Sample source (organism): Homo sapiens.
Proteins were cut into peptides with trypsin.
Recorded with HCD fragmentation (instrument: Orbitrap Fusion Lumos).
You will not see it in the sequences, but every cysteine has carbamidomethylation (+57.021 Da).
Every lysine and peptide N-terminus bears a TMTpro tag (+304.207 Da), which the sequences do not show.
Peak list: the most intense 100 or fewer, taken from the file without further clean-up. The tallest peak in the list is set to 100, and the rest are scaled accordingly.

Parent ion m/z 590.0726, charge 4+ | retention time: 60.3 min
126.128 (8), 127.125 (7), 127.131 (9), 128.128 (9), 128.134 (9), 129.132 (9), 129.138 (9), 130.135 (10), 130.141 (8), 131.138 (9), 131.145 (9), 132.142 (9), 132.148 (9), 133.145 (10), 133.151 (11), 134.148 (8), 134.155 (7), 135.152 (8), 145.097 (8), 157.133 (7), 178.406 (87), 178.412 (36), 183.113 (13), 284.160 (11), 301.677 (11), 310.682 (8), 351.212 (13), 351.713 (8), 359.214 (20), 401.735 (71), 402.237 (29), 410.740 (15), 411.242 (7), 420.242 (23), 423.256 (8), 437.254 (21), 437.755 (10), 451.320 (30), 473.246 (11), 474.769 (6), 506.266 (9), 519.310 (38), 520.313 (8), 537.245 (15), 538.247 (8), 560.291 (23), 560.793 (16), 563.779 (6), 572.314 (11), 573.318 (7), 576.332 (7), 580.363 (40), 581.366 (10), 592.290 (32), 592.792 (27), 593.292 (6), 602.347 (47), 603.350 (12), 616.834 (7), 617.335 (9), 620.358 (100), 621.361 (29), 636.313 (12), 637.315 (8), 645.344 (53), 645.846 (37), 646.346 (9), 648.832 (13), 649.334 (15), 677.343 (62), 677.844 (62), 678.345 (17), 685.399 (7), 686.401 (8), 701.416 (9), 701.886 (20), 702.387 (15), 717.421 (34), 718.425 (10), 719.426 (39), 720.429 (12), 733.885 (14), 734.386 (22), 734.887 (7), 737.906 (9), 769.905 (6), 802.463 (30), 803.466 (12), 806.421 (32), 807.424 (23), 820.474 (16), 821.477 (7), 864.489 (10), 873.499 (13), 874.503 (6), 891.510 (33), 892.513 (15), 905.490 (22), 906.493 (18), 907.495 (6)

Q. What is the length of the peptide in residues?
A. The peptide has 16 residues.

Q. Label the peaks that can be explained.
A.
b3	620.358
y9 2+	677.343
y9 2+ iso1	677.844
y9-CH4SO 2+	645.344
b3-H2O	602.347
y2	580.363
b4	719.426
b2	519.310
y9-CH4SO 2+ iso1	645.846
y3	717.421
b6	891.510
y7 2+	592.290
b5-H2O	802.463
y1	451.320
b3 iso1	621.361
y7 2+ iso1	592.792
b1	420.242
y7-CH4SO 2+	560.291
y10 2+ iso1	734.386
y10-CH4SO 2+	701.886
y3 2+	359.214
y9 2+ iso2	678.345
b5	820.474
y7-CH4SO 2+ iso1	560.793
b6 iso1	892.513
y10-CH4SO 2+ iso1	702.387
y8 2+ iso1	649.334
y10 2+	733.885
b6-H2O	873.499
y8 2+	648.832
b3-H2O iso1	603.350
b5-H2O iso1	803.466
b4 iso1	720.429
reporter	133.151
y4	864.489
reporter	130.135
y2 iso1	581.366
y3 iso1	718.425
reporter	133.145
reporter	132.148
reporter	131.145
reporter	131.138
y8-CH4SO 2+ iso1	617.335
y5 2+	506.266
reporter	129.132
reporter	129.138
reporter	127.131
reporter	132.142
b4-H2O	701.416
reporter	128.128
reporter	128.134
y9-CH4SO 2+ iso2	646.346
reporter	135.152
reporter	126.128
b2 iso1	520.313
reporter	134.148
reporter	130.141
y8-CH4SO 2+	616.834
reporter	127.125
reporter	134.155
b5 iso1	821.477
y10 2+ iso2	734.887
b6-H2O iso1	874.503
y6 2+	563.779
y7 2+ iso2	593.292

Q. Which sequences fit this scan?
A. DVTVTAIGIGDM[Oxidation]FHEK
Reliability: 0.99
Next best: none in contention
Another precursor seems to contribute: SDIGEVILVGGM[Oxidation]TR (3+, m/z 589.66): y5 537.245, y6 636.313, b5 806.421, b6 905.490